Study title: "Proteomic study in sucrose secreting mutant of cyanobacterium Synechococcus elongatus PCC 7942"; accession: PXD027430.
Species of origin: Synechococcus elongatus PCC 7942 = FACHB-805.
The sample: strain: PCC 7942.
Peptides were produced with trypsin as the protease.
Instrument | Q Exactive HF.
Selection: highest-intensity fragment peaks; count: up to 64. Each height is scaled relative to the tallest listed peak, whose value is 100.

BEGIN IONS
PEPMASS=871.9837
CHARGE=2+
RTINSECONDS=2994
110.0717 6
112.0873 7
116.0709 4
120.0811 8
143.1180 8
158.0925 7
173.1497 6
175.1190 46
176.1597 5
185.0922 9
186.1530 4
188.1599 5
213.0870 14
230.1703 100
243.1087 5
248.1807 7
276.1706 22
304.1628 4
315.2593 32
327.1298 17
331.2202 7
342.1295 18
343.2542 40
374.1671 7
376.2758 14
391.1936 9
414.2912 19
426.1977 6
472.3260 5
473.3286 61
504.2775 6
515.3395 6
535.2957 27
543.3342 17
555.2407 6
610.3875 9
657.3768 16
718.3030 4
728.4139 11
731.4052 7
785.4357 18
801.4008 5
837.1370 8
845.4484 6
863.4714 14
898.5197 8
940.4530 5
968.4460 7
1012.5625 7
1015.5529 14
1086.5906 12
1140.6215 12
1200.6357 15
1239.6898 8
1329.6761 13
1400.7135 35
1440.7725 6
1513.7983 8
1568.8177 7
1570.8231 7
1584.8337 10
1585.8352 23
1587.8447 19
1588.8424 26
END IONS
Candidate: [TMT6plex]-IAENAGLNGAVISER
Conf.: 0.99
Elemental formula: C71[13C]4H128N21[15N]O25
Precursor mass error: +0.2 ppm
Intensity explained: 56%
Fragment assignments: 175.12 -> y1, 304.16 -> y2, 391.19 -> y3, 504.28 -> y4, 731.41 -> y7, 845.45 -> y8, 1015.55 -> y10, 1086.59 -> y11, 1200.64 -> y12, 1329.68 -> y13, 1400.71 -> y14, 343.25 -> b1, 414.29 -> b2, 543.33 -> b3, 657.38 -> b4, 728.41 -> b5, 785.44 -> b6, 898.52 -> b7, 1012.56 -> b8, 1140.62 -> b10, 1239.69 -> b11, 158.09 -> y1-NH3, 374.17 -> y3-NH3, 315.26 -> a1, 515.34 -> a3, 863.47 -> prec-NH3 2+, 243.11 -> NAG internal, 112.09 -> immonium R-NH3, 230.17 -> intact tag